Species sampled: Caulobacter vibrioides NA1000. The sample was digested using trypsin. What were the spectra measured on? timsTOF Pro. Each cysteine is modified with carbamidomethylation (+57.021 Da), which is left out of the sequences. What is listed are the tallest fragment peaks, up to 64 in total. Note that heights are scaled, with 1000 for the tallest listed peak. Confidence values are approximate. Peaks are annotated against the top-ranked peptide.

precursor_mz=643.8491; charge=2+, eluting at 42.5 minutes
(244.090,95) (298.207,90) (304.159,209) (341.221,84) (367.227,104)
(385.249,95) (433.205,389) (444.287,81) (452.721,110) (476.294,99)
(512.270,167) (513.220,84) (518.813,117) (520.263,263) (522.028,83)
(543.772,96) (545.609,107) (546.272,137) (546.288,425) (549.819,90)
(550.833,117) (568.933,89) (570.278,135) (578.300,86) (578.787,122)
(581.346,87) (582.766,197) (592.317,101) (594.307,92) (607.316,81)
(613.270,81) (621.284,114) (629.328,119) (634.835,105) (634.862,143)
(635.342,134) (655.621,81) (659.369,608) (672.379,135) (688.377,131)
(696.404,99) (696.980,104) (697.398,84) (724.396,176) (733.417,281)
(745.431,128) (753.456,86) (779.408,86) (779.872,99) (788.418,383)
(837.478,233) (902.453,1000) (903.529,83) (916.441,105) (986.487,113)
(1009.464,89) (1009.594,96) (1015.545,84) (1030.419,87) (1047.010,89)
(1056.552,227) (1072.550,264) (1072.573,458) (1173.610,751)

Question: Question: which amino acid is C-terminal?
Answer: The residue is arginine (R).

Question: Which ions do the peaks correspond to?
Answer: 902.453 y7; 1173.610 y10; 659.369 y5; 1072.573 y9; 546.288 y4; 433.205 y3; 788.418 y6; 837.478 b8-NH3; 304.159 y2; 724.396 b7-NH3; 635.342 precursor-NH3 2+; 578.787 y10-NH3 2+; 634.835 precursor-H2O 2+; 367.227 b4-H2O; 385.249 b4; 578.300 y10-H2O 2+; 1015.545 y8

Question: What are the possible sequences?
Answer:
1. LTGLNELLEER (prob. 99%)

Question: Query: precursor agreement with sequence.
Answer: Theoretical m/z 643.8512; mass error -3.2 ppm.

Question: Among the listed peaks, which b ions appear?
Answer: b4.

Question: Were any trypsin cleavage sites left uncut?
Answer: It has none.

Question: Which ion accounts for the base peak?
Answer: m/z 902.453 is y7: the last 7 residues (NELLEER), charge 1+.